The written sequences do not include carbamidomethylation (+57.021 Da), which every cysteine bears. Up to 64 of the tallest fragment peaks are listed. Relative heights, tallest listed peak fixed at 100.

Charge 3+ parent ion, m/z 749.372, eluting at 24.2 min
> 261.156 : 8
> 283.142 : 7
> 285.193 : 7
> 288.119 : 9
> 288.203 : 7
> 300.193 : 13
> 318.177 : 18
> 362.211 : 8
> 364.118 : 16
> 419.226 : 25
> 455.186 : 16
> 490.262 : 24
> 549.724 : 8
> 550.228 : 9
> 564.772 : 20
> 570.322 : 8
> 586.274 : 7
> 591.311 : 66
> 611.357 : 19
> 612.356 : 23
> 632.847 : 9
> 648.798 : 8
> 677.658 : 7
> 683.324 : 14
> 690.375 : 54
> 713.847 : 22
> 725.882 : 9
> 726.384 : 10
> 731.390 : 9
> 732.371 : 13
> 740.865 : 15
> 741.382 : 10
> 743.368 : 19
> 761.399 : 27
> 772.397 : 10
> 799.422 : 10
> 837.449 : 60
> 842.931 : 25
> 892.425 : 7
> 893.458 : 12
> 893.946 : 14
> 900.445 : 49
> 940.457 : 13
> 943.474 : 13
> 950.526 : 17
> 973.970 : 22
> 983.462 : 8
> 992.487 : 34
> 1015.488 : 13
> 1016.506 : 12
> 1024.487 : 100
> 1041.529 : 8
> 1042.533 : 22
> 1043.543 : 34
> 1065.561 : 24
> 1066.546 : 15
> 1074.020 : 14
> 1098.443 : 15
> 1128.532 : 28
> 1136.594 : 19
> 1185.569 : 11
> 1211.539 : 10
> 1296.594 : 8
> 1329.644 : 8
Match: VVTM[Oxidation]DYAADKADIFVTATGNK
Reliability: 99%
PTMs: oxidation on M4
Explained intensity: 59%
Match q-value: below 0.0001
Source protein: Adenosylhomocysteinase (ahcY, Q1CY84)
Protein's organism: Myxococcus xanthus
Residues the ladder does not order: A8-D9, N20-K21
Peak identities: y2 (261.156), b3 (300.193), y3 (318.177), int(TM[Oxidation]D) (364.118), y4 (419.226), y5 (490.262), y6 (591.311), y12++ (632.847), b12++ (648.798), y19+++ (683.324), y7 (690.375), y14++ (725.882), y14++ isotope (726.384), prec-H2O+++ (743.368), y15++ (761.399), y8 (837.449), y16++ (842.931), y17++ (900.445), y9 (950.526), y18++ (973.970), y19-CH4SO++ (992.487), y19-H2O++ (1015.488), y19++ (1024.487), y10 (1065.561), y20++ (1074.020), y11 (1136.594)

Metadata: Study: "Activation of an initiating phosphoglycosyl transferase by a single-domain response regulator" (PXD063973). Organism(s): Myxococcus xanthus DK 1622. The study asks how the phosphorylated single-domain response regulator EpsW activates exopolysaccharide biosynthesis in Myxococcus xanthus. It compares whole-cell proteomes of an epsW deletion mutant and wild type, and uses MiniTurbo proximity labelling (mTurbo-EpsW versus an sfGFP-mTurbo control) in wild type, difE and difD difG mutant backgrounds to find EpsW interaction partners. Sample details: strain: DK1622 background; material: cells. Protease for the digest: trypsin. The spectra come from Orbitrap Exploris 480, and fragmentation was by HCD.